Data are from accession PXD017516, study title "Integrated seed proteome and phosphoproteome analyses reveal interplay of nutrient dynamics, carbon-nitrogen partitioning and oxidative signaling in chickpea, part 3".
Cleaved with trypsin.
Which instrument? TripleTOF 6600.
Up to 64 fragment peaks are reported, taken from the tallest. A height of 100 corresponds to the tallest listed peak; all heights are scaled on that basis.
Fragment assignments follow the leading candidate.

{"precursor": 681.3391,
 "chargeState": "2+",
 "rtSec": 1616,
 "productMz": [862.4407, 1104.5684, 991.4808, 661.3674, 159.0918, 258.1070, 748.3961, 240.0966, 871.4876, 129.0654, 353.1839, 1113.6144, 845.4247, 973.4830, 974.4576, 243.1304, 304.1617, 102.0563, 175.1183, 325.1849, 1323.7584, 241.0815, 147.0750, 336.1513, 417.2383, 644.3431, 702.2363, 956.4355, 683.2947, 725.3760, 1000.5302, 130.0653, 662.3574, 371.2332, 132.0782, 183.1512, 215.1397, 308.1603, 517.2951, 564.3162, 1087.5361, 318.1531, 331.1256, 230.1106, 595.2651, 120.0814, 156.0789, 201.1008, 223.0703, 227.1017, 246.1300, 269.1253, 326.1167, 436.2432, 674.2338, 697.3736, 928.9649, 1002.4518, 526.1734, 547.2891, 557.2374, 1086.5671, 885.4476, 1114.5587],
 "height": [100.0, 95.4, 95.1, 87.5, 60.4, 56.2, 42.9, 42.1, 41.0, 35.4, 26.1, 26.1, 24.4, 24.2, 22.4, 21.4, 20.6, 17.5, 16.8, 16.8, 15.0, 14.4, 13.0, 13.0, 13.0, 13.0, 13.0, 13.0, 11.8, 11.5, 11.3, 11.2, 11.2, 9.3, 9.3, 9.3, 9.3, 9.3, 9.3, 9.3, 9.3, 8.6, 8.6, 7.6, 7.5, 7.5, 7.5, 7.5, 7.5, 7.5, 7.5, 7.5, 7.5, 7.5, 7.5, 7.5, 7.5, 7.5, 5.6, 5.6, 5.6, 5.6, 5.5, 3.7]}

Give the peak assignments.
{"a1": 102.0563, "imm(F)": 120.0814, "y1": 175.1183, "a2": 230.1106, "b2-H2O": 240.0966, "b2-NH3": 241.0815, "b2": 258.1070, "y2": 304.1617, "int ENS": 331.1256, "b3-H2O": 353.1839, "y3": 417.2383, "y4-NH3": 547.2891, "y4": 564.3162, "y5-NH3": 644.3431, "y5": 661.3674, "b6-H2O": 683.2947, "y6": 748.3961, "y7-NH3": 845.4247, "y7": 862.4407, "y8-H2O": 973.4830, "y8-NH3": 974.4576, "y8": 991.4808, "y9-H2O": 1086.5671, "y9-NH3": 1087.5361, "y9": 1104.5684}

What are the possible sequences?
1) EQLENSPFLER | 99%

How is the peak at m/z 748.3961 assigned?
At m/z 748.3961: y6, corresponding to the last 6 residues (SPFLER), charge 1+.